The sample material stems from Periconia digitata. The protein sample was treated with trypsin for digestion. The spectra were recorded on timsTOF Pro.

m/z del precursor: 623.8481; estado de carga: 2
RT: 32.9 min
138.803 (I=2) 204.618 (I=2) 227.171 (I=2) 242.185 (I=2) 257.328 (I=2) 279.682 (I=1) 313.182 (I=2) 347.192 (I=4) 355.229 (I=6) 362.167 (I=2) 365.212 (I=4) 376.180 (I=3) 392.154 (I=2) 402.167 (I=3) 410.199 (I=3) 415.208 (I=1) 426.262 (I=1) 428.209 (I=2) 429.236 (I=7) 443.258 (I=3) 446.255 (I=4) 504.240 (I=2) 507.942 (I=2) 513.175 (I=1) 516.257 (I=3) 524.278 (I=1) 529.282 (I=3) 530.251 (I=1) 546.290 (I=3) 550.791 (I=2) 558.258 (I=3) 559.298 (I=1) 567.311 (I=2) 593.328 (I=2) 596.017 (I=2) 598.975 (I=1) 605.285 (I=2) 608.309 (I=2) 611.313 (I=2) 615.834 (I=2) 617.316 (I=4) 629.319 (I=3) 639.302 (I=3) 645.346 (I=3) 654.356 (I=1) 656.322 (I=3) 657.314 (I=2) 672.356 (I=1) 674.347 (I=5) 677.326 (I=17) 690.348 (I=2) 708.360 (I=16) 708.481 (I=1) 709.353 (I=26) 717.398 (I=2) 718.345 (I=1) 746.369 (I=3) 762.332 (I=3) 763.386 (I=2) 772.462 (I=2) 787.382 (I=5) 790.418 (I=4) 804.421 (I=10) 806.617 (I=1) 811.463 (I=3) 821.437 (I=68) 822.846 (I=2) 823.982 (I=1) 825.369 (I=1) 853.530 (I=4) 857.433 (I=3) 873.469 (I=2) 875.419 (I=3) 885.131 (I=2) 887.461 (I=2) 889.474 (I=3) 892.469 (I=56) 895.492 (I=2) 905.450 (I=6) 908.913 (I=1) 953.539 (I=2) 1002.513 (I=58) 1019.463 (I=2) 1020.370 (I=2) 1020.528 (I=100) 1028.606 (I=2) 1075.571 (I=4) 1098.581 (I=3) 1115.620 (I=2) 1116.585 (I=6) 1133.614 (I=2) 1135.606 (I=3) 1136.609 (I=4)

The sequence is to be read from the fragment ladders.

With a charge of 2+, the precursor at m/z 623.8481 amounts to 1245.682 Da as a neutral molecule.

Start at 19.018 (water plus a proton) and follow the y series from the C-terminus:
y? 347.192: +328.174 = unidentified residues
y? 446.255: +99.063 = V
y? 593.328: +147.073 = F
y? 708.360: +115.032 = D
y? 821.437: +113.077 = L/I
y? 892.469: +71.032 = A
y? 1020.528: +128.059 = Q
y? 1133.614: +113.086 = L/I
From: last y ion; to: whole peptide (MH+); difference: 113.07 = L/I

b series (read from the N-terminus; start 1.007, a proton):
b2 227.171: +226.164 = perhaps L/I + L/I
b3 355.229: +128.058 = Q
b4 426.262: +71.033 = A

That gives LLQALDFV<gap 328.174>; these steps do not settle the rest. Leu and Ile weigh the same, so both are written L.

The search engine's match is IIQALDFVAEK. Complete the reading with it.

- AEK: calculated 328.175, observed 328.174
Its calculated mass is 1245.697 Da, and the precursor gives 1245.682.

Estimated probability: 0.99
Annotated peaks: 227.171 b2, 347.192 y3, 355.229 b3, 362.167 int(DFV), 426.262 b4, 428.209 int(QALD), 429.236 y4-NH3, 446.255 y4, 567.311 y10²⁺, 593.328 y5, 690.348 y6-H2O, 708.360 y6, 804.421 y7-NH3, 821.437 y7, 892.469 y8, 953.539 b9-H2O, 1002.513 y9-H2O, 1020.528 y9, 1115.620 y10-H2O, 1116.585 y10-NH3, 1133.614 y10